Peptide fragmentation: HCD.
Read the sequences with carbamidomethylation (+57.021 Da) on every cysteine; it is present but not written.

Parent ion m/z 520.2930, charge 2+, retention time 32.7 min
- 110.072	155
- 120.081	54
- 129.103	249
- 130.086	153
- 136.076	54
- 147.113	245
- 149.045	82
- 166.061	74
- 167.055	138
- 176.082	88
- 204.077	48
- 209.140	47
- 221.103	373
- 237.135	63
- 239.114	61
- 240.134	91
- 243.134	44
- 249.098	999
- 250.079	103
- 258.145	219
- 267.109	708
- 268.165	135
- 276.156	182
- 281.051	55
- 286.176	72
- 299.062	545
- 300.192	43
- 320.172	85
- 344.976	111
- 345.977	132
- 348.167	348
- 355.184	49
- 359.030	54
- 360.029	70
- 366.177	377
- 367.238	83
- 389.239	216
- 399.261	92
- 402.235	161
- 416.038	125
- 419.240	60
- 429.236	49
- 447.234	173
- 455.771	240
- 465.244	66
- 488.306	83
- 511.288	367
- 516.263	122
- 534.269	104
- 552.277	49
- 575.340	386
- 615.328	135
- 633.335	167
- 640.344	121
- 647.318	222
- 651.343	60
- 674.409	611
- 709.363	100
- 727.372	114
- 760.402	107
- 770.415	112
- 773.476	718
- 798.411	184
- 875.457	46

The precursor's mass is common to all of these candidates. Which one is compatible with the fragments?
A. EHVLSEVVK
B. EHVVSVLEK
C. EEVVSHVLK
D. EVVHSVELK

Candidate B. The number of matched b and y ions is 9 for A, 14 for B, 3 for C and 9 for D.

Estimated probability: 99%
Peaks accounted for:
ion	m/z
immonium H	110.072
y1-H2O+	129.103
y1-NH3+	130.086
y1+	147.113
int HV-CO	209.140
int HV	237.135
a2+	239.114
int LE	243.134
b2-H2O+	249.098
y2-H2O+	258.145
b2+	267.109
int VVS-H2O	268.165
y2+	276.156
int VVS	286.176
int SVL	300.192
b3-H2O+	348.167
b3+	366.177
y3+	389.239
int VSVL	399.261
int SVLE	429.236
b8++	447.234
y8++	455.771
b4+	465.244
y4+	488.306
precursor-H2O++	511.288
b5-H2O+	534.269
b5+	552.277
y5+	575.340
b6-H2O+	633.335
b6+	651.343
y6+	674.409
y7+	773.476
b8-H2O+	875.457